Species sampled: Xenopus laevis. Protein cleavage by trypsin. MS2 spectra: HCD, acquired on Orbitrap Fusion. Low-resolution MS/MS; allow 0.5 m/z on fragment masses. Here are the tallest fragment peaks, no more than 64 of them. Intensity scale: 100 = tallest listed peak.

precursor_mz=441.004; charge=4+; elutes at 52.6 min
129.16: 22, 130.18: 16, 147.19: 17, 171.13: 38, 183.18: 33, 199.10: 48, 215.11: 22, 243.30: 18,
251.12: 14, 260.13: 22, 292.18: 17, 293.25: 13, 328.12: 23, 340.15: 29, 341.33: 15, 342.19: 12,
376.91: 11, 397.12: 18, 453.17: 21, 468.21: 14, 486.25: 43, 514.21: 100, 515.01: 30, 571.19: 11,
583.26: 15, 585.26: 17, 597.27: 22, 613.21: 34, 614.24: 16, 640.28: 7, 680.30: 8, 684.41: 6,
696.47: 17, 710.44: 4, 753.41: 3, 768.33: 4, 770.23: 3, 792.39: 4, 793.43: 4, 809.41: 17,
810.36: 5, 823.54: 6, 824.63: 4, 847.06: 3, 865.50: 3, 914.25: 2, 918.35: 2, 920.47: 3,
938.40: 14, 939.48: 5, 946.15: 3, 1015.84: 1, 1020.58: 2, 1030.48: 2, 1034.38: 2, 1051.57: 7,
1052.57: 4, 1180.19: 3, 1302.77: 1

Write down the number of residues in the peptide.
A total of 15 residues.

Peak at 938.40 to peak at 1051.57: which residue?
The gap is 113.17, which matches leucine or isoleucine (L/I), residue mass 113.08.

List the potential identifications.
VREEVPLELVEAHIK
Certainty: firm
Lower-ranked matches: none

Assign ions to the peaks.
  147.19 y(1)
  260.13 y(2)
  397.12 y(3)
  199.10 y(3)++
  468.21 y(4)
  597.27 y(5)
  696.47 y(6)
  809.41 y(7)
  938.40 y(8)
  1051.57 y(9)
  753.41 y(13)++
  514.21 b(4)
  613.21 b(5)
  710.44 b(6)
  823.54 b(7)
  583.26 b(10)++
  792.39 y(7)-NH3
  920.47 y(8)-H2O
  486.25 a(4)
  585.26 a(5)
  614.24 b(5) isotope
  810.36 y(7) isotope
  824.63 b(7) isotope
  939.48 y(8) isotope
  1052.57 y(9) isotope

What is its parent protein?
SWI/SNF related, matrix associated, actin dependent regulator of chromatin, subfamily c, member 1 L homeolog (smarcc1.L, Q7ZY22), residues 824 to 838 (not unique: other genes encoding it, 3).

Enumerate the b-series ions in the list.
b4, b5, b6, b7 and b10.

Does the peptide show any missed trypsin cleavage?
1; cleavage was missed after R2.

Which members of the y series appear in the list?
y1, y2, y3, y4, y5, y6, y7, y8, y9 and y13.